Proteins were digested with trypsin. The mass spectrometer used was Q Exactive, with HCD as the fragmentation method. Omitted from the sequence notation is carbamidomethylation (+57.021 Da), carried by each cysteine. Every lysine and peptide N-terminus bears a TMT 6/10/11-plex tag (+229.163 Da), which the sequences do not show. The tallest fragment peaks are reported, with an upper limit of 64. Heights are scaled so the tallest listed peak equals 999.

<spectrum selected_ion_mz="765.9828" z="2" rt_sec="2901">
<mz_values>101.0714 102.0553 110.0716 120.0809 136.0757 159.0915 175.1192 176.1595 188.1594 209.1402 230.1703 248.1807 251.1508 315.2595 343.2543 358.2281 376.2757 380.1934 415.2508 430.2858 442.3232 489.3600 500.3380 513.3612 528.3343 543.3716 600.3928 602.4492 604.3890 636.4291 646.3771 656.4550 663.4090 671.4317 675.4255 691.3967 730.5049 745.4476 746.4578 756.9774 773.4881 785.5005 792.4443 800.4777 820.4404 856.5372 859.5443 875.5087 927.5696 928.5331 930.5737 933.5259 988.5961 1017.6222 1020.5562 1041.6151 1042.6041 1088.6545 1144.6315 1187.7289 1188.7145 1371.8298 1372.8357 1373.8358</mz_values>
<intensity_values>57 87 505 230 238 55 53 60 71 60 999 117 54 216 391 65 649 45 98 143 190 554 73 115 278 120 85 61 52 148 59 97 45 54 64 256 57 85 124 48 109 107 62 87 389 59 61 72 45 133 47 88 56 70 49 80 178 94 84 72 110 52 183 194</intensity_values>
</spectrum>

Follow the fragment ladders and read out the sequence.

The 2+ precursor at m/z 765.9828 corresponds to a neutral mass of 1529.951 Da.

y-ion series, C-terminus onward, starting at 19.018 (water plus a proton):
y1 376.2757: +357.2579 = K(+229.16)
y2 489.3600: +113.0843 = L/I
y3 604.3890: +115.0290 = D
y4 675.4255: +71.0365 = A
y5 746.4578: +71.0323 = A
y6 875.5087: +129.0509 = E
y7 988.5961: +113.0874 = L/I
y9 1188.7145: +200.1184 = a gap (could be L/I + S, or T + V, in either order)
Last y ion to whole peptide (MH+): 342.24 = L/I with the terminal +229.16

b fragments, read from the N-terminus, starting with one proton (1.007):
b1 343.2543: +342.2470 = L/I with the terminal +229.16
b2 430.2858: +87.0315 = S
b3 543.3716: +113.0858 = L/I
b4 656.4550: +113.0834 = L/I
b5 785.5005: +129.0455 = E
b6 856.5372: +71.0367 = A
b7 927.5696: +71.0324 = A
b8 1042.6041: +115.0345 = D
End of the b ladder to MH+ - H2O: 470.34 = a gap (could be K(+229.16) + L/I, in either order)

With a calculated mass of 1529.943 Da, LSLLEAADLK is the matched peptide. The steps do not tell L from I, so the letters chosen there are not shown by the ladders.

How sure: very strong
Peak labels:
E immonium: 102.0553
whole tag: 230.1703
a(1): 315.2595
b(1): 343.2543
y(1): 376.2757
b(2): 430.2858
y(2): 489.3600
b(3): 543.3716
y(3): 604.3890
b(4): 656.4550
y(4): 675.4255
y(5): 746.4578
precursor-H2O++: 756.9774
b(5): 785.5005
b(6): 856.5372
y(6): 875.5087
b(7): 927.5696
y(7): 988.5961
b(8): 1042.6041
y(9): 1188.7145